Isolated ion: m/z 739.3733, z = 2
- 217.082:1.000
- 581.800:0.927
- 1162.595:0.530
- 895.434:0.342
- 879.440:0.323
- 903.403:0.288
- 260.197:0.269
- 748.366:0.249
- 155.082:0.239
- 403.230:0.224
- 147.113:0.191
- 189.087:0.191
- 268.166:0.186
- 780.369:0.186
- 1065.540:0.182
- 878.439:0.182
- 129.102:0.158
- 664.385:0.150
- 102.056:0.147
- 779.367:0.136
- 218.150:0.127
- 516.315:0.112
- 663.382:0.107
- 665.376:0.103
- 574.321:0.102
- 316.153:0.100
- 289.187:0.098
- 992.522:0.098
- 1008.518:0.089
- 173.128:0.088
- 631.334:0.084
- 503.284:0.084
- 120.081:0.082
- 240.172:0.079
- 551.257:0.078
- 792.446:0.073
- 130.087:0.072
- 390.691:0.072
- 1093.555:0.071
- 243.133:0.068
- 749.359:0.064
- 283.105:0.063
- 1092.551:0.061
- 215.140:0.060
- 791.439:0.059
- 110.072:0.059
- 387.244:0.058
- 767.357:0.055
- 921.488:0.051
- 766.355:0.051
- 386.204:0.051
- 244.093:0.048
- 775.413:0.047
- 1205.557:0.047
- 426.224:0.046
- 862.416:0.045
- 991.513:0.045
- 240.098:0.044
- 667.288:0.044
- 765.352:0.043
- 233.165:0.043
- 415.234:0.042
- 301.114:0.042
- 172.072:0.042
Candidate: SEVPGIFC[+71.0371]AGADLK
Conf.: 99%
Not ruled out: none
Calculated mass: 1476.7283 Da | Precursor error: +2.6 ppm | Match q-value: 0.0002 | Protein match: AU RNA binding methylglutaconyl-CoA hydratase (AUH, A0AAA9S6Z7) | Position in protein: 131-144 | Residues whose order the peaks leave open: S1-E2, G10-D12
Peak identities:
102.056: imm(E)
120.081: imm(F)
129.102: y1-H2O
130.087: y1-NH3
147.113: y1
155.082: internal PG
189.087: a2
217.082: b2
244.093: internal GAD
260.197: y2
268.166: internal PGI
316.153: b3
415.234: internal PGIF
503.284: y5
574.321: y6
581.800: y11(2+)
631.334: y12(2+)
748.366: y7
895.434: y8
1008.518: y9
1065.540: y10
1162.595: y11

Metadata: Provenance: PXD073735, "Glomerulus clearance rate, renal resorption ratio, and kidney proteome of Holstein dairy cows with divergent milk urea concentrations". The biological source of the sample is Bos taurus. Sample details: strain: German Holstein; material: kidney cortex and medulla; medium: total mixed ration, 15% crude protein. Proteolytic enzyme: trypsin. The spectra were recorded on Q Exactive HF.